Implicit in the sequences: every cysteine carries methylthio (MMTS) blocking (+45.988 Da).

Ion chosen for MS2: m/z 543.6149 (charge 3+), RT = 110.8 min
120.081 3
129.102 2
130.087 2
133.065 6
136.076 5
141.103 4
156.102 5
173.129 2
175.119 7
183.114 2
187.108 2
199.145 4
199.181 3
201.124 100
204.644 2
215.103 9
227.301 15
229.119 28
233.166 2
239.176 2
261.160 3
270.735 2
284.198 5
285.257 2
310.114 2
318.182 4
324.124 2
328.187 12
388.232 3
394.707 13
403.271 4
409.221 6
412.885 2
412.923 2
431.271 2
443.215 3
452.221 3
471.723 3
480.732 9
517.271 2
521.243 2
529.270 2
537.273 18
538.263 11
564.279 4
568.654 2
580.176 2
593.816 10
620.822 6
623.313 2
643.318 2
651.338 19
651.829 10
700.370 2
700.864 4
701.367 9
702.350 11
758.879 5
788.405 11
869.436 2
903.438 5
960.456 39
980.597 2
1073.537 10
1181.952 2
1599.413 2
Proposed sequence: DIVDLIGDHLESFR [confident]
PTMs: none
Elemental formula: C72H113N19O24
Error: +1.4 ppm
Share of listed intensity explained: 64%
Bonds covered: 10 of 13
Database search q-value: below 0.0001
Labelled peaks:
| m/z | ion |
|---|---|
| 120.081 | imm. F |
| 175.119 | y1 |
| 187.108 | int. VD-28 |
| 201.124 | a2 |
| 215.103 | int. VD |
| 229.119 | b2 |
| 284.198 | int. LIG |
| 310.114 | int. GDH |
| 328.187 | b3 |
| 394.707 | y6(2+) |
| 409.221 | y3 |
| 443.215 | b4 |
| 452.221 | y7(2+) |
| 471.723 | y8-18(2+) |
| 480.732 | y8(2+) |
| 537.273 | y9(2+) |
| 538.263 | y4 |
| 593.816 | y10(2+) |
| 700.864 | y12(2+) |
| 788.405 | y6 |
| 903.438 | y7 |
| 960.456 | y8 |
| 1073.537 | y9 |

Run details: Species sampled: Arabidopsis thaliana. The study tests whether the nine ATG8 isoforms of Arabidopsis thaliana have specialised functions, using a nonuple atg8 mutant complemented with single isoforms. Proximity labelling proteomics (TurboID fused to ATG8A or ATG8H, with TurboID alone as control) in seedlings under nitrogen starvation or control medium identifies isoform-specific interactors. Sample conditions: strain: Col-0; material: seedlings, 7-day-old; extract: streptavidin pull-down of biotinylated proteins, on-bead trypsin digest. The protease used was trypsin. Measured on Orbitrap Exploris 480 (HCD).